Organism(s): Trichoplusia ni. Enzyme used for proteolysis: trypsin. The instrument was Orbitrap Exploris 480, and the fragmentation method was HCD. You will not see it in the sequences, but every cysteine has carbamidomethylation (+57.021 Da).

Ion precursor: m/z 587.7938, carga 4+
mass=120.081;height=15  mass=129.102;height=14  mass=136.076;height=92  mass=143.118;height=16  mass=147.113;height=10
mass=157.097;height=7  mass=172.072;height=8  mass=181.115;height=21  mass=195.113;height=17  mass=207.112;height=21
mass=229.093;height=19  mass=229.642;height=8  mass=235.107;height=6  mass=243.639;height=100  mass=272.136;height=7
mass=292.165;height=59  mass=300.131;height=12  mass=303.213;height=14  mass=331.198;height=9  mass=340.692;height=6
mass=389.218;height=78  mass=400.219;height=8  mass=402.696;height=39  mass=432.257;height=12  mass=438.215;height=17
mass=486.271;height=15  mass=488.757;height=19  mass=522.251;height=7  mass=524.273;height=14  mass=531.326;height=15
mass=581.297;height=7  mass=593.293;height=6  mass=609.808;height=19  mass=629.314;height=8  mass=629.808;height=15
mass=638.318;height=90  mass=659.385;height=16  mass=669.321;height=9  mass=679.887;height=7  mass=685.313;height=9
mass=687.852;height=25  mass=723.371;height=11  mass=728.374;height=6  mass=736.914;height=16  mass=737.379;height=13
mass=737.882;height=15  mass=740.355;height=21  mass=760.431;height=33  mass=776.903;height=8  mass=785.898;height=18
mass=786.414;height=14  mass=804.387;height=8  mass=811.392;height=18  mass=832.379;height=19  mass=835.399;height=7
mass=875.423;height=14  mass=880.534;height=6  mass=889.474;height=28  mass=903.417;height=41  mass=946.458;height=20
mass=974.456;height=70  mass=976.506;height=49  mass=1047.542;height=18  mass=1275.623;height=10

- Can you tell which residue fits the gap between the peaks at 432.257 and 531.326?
  The spacing comes out at 99.069. That corresponds to valine (V), residue mass 99.068.

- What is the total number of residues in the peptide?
  The peptide is 21 residues long.

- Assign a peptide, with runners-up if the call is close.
  YAMRYFAAVGGNASETQVERK
Match confidence: very high, 99%
Alternatives: none close

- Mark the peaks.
  147.113 y1
303.213 y2
432.257 y3
531.326 y4
659.385 y5
760.431 y6
889.474 y7
976.506 y8
488.757 y8^2
1047.542 y9
524.273 y9^2
581.297 y10^2
609.808 y11^2
1275.623 y12
638.318 y12^2
687.852 y13^2
723.371 y14^2
235.107 b2
522.251 b4
685.313 b5
832.379 b6
903.417 b7
974.456 b8
129.102 y1-18
629.314 y12-18^2
629.808 y12-17^2
207.112 a2
804.387 a6
875.423 a7
946.458 a8
157.097 internal VG
172.072 internal GN
229.093 internal GGN
300.131 internal GGNA
389.218 internal FAAV
120.081 immonium F
136.076 immonium Y

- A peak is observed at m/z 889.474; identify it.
  m/z 889.474, ion y7, the last 7 residues (ETQVERK), charge 1+.